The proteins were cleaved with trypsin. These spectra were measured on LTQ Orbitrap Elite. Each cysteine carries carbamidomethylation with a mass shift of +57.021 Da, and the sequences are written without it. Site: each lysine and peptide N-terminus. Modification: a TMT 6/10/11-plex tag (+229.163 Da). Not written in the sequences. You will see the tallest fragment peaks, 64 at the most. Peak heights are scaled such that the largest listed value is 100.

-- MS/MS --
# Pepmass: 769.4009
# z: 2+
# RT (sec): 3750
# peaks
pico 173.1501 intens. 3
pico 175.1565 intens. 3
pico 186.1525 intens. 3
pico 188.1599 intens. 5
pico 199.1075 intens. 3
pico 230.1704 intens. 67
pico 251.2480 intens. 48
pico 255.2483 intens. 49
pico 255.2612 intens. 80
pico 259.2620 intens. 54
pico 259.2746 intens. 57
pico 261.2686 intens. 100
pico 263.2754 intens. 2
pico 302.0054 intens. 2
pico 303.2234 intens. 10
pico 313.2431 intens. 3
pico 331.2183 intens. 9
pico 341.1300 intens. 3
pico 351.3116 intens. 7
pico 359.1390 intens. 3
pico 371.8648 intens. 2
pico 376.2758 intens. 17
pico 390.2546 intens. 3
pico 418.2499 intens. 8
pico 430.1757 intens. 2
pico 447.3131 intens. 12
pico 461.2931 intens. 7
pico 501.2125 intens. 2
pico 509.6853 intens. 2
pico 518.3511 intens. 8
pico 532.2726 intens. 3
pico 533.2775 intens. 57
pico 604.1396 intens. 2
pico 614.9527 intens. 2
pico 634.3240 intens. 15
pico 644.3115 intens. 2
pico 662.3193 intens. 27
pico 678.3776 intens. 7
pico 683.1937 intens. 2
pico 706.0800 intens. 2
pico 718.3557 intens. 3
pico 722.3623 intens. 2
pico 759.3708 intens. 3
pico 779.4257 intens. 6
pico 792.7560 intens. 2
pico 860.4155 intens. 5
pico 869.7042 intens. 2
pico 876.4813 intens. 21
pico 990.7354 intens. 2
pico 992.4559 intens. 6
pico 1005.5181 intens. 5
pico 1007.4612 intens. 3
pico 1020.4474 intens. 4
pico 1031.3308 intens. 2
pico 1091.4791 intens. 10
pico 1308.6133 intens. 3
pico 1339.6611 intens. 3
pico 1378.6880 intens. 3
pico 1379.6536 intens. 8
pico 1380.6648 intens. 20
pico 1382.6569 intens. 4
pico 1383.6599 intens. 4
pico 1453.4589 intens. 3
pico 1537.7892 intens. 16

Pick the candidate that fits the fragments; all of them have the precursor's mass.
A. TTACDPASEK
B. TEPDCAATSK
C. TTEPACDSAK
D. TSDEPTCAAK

D, which is TSDEPTCAAK. Matches among the b and y ions: 2 for A, 2 for B, 4 for C and 15 for D.

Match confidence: 0.99
Peak assignments: 230.1704 is cleaved tag; 303.2234 is a1; 331.2183 is b1; 341.1300 is int PTC-H2O; 359.1390 is int PTC; 376.2758 is y1; 390.2546 is a2; 418.2499 is b2; 430.1757 is int PTCA; 447.3131 is y2; 501.2125 is int PTCAA; 518.3511 is y3; 533.2775 is b3; 634.3240 is a4; 644.3115 is b4-H2O; 662.3193 is b4; 678.3776 is y4; 759.3708 is b5; 779.4257 is y5; 860.4155 is b6; 876.4813 is y6; 992.4559 is a7; 1005.5181 is y7; 1020.4474 is b7; 1091.4791 is b8; 1537.7892 is p